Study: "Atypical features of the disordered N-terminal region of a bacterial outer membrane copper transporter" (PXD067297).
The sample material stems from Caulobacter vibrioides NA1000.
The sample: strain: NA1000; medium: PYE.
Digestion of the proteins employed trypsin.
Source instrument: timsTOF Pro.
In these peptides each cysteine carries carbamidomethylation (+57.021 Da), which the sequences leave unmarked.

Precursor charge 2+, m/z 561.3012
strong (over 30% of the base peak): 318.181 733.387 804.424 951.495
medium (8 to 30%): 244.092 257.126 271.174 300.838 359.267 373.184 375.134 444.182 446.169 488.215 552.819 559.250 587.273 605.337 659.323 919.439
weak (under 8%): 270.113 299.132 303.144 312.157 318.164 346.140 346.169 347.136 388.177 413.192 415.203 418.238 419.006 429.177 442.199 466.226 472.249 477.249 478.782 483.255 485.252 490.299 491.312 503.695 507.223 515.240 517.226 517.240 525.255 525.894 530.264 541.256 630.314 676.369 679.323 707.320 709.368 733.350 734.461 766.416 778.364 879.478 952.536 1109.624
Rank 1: AVFAGADMIVK (confidence 99%)
Elemental formula: C51H84N12O14S
Theoretical neutral mass: 1120.5951 Da
Share of listed intensity explained: 46%
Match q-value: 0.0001
Protein: Alanine dehydrogenase (CCNA_03689, A0A0H3CC84)
Residues: 63-73
Organism: Caulobacter vibrioides
Observed mass: 1120.588 Da
Stretches of unproven order: A1-V2, I9-K11
Fragment annotation:
internal GAD 244.092
b3 318.181
y3 359.267
internal GADM 375.134
y4 490.299
y5 605.337
y6 676.369
y7 733.387
y8 804.424
y9 951.495